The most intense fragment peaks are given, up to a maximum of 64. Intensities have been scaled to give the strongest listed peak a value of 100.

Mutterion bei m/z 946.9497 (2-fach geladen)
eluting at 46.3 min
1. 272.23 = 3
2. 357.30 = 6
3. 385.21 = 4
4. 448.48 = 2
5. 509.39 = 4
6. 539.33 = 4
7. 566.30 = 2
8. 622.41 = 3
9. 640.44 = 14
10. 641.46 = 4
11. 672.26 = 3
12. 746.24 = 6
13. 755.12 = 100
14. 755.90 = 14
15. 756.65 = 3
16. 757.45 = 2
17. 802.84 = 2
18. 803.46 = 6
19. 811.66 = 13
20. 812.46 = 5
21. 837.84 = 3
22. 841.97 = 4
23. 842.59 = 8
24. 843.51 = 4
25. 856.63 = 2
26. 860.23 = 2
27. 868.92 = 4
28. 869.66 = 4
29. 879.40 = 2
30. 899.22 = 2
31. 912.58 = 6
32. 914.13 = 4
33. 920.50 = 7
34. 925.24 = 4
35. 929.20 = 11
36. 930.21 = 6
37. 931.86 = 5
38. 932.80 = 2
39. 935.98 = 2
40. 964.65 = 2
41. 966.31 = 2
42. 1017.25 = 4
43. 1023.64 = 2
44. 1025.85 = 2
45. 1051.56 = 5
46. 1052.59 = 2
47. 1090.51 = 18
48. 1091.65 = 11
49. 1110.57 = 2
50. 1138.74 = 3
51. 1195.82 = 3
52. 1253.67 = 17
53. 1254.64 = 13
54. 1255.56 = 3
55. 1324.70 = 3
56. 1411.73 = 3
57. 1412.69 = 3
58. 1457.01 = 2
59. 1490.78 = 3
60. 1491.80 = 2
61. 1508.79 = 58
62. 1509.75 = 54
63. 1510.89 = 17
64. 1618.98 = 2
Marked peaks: 272.23: b3, 357.30: a4, 385.21: b4, 539.33: y4, 640.44: y5 or b7, 755.12: y13^2+, 803.46: b8, 811.66: y14^2+, 842.59: y7, 843.51: y7 13C, 1023.64: a10, 1051.56: b10, 1052.59: b10 13C, 1090.51: y9, 1091.65: y9 13C, 1138.74: b11, 1253.67: y10 or b12, 1324.70: y11, 1411.73: y12, 1412.69: y12 13C, 1490.78: y13-H2O, 1508.79: y13, 1509.75: y13 13C
First choice: GVDIPSAYFTSDTTYQK, almost certain
Mods: none
Chemical formula: C85H125N19O30
Monoisotopic mass: 1891.8840 Da
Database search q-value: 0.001
Protein's organism: Acanthamoeba castellanii
Observed mass: 1891.885 Da
Order not shown by the fragments: G1-D3, A7-Y8, F9-T10, D12-T13, T14-K17

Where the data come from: The sample was sourced from Acanthamoeba castellanii. The study characterises extracellular vesicles released by the free-living amoeba Acanthamoeba castellanii and tests their effects on host cells. Vesicles purified from culture supernatant were profiled by label-free LC-MS/MS proteomics in a single run. EVs isolated from cell-free PYG culture medium by centrifugation and exosome isolation reagent; 10 µg protein reduced, alkylated, trypsin digested in solution, desalted; nanoLC-LTQ-Orbitrap, CID, label-free. Experimental condition: strain: ATCC 30010; material: extracellular vesicles from culture supernatant; medium: PYG medium (proteose peptone yeast extract glucose); extract: exosome-like vesicle protein, trypsin digest, desalted. The peptides come from proteins digested with trypsin. Peptides were fragmented with CID and the spectra were recorded on LTQ Orbitrap. Fragment tolerance: 0.5 m/z.